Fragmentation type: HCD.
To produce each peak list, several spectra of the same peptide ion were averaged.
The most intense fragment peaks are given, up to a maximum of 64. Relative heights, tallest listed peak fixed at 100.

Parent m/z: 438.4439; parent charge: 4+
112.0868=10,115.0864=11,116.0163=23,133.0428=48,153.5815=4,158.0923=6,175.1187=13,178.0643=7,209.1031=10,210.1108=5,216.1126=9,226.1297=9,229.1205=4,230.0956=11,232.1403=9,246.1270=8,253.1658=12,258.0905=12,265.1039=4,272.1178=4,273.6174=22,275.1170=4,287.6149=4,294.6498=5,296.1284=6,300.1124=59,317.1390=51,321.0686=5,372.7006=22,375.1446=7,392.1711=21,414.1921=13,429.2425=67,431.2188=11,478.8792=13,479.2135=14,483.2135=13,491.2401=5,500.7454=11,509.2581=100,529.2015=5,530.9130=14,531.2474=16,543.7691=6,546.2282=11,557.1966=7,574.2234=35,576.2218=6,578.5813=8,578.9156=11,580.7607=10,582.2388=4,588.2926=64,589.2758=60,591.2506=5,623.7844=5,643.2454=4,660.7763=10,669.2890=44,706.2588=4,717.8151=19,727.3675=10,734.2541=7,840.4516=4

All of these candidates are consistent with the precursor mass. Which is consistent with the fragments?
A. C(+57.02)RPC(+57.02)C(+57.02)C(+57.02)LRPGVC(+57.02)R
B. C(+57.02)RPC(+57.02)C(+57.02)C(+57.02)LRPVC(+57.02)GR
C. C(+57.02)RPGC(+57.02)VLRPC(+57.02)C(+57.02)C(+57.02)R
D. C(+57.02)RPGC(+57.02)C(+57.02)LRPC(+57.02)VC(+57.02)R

Candidate B: C(+57.02)RPC(+57.02)C(+57.02)C(+57.02)LRPVC(+57.02)GR.

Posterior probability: 99%
Interpreted peaks: imm R-NH3 (112.09); a(1) (133.04); y(1)-NH3 (158.09); y(1) (175.12); PC(+57.02)-CO internal (230.10); y(2) (232.14); y(4) 2+ (246.13); PC(+57.02) internal (258.09); b(4) 2+ (287.61); y(5) 2+ (294.65); b(2)-NH3 (300.11); b(2) (317.14); C(+57.02)C(+57.02) internal (321.07); y(6) 2+ (372.70); y(3)-NH3 (375.14); y(3) (392.17); b(3) (414.19); y(7) 2+ (429.24); y(11) 3+ (478.88); y(11) 3+ isotope (479.21); y(4) (491.24); y(8)-NH3 2+ (500.75); y(8) 2+ (509.26); y(12) 3+ (530.91); y(12) 3+ isotope (531.25); a(4) (546.23); b(4)-NH3 (557.20); b(4) (574.22); y(9)-NH3 2+ (580.76); b(8) 2+ (582.24); y(5) (588.29); y(9) 2+ (589.28); y(10)-NH3 2+ (660.78); y(10) 2+ (669.29); a(5) (706.26); y(11) 2+ (717.82); y(6)-NH3 (727.37); b(5) (734.25); y(7)-NH3 (840.45)